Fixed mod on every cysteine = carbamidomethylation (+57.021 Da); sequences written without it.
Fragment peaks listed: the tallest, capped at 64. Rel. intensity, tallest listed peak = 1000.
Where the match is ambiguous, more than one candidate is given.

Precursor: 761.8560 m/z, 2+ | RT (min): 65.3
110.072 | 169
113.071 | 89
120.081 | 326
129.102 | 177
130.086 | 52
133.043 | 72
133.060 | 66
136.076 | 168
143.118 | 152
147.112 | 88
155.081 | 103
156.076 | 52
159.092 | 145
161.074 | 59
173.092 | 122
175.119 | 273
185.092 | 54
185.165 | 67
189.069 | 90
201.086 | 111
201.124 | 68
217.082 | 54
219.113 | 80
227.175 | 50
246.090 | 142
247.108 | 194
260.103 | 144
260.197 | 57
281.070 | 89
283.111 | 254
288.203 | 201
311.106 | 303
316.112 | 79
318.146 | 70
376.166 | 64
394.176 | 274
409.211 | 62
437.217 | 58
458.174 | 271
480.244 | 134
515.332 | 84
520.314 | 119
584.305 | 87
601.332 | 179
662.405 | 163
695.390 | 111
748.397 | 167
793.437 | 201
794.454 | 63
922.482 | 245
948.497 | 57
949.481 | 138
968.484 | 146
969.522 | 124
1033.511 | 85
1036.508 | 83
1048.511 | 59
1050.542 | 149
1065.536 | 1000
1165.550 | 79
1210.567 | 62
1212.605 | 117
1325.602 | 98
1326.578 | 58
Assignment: M[Oxidation]YFPGYFPSELR
Reliability: very strong
Competing matches: n/a
Chemical formula: C73H99N15O19S
Explained intensity: 49%
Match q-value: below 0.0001
Measured neutral mass: 1521.697 Da
Order taken from the database: M1-Y2, G5-Y6, P8-E10
Peak labels: 175.12 -> y1, 288.20 -> y2, 601.33 -> y5, 748.40 -> y6, 968.48 -> y8, 1065.54 -> y9, 1212.61 -> y10, 311.11 -> b2, 458.17 -> b3, 584.31 -> y5-17, 1048.51 -> y9-17, 247.11 -> b2-64, 394.18 -> b3-64, 283.11 -> a2, 155.08 -> internal-PG, 185.09 -> internal-PS, 217.08 -> internal-SE, 318.15 -> internal-PGY, 120.08 -> F immonium, 136.08 -> Y immonium
Probable second peptide in the scan: GMGIESPSWVAFDK, charge 2, m/z 762.36; its peaks: 147.11 -> y1, 189.07 -> b2, 246.09 -> b3, 480.24 -> y4, 949.48 -> y8, 1036.51 -> y9, 1165.55 -> y10

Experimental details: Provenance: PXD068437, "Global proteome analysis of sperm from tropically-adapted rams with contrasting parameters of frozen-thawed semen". Biological source: Ovis aries. Recorded for this sample: strain: hair sheep. The digest was prepared with trypsin. Which instrument? Q Exactive Plus.